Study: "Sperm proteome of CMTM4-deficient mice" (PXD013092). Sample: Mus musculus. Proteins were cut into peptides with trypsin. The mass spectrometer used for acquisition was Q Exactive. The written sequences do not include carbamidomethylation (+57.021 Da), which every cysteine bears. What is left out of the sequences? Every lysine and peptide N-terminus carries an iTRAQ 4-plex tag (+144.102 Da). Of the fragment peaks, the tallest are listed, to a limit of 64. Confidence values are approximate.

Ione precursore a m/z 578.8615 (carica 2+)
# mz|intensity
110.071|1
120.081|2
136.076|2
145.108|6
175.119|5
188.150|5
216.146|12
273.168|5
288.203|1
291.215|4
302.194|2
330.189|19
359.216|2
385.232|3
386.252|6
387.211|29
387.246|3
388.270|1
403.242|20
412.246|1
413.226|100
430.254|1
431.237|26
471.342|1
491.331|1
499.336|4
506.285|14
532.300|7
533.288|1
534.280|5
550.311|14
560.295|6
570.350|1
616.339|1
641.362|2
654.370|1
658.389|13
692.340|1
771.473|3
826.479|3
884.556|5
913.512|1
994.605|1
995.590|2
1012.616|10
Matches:
* QLIPVSSLR 0.90
Modified residues: only the fixed ones
Chemical formula: C49[13C]3H93N14[15N]O14
Monoisotopic mass: 1155.7097 Da
Precursor mass error: -1.1 ppm
Share of listed intensity explained: 15%
Bond coverage: 5 of 8
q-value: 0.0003
Source protein: Nuclear pore membrane glycoprotein 210-like (Nup210l, Q9D2F7)
Location: 782-790
Neutral mass: 1155.708 Da
Fragment annotation:
- intact tag, 145.108
- y1, 175.119
- b1, 273.168
- y2, 288.203
- b2, 386.252
- a3, 471.342
- b3, 499.336
- precursor-NH3++, 570.350
- y6-NH3, 641.362
- y6, 658.389
- y7, 771.473
- y8, 884.556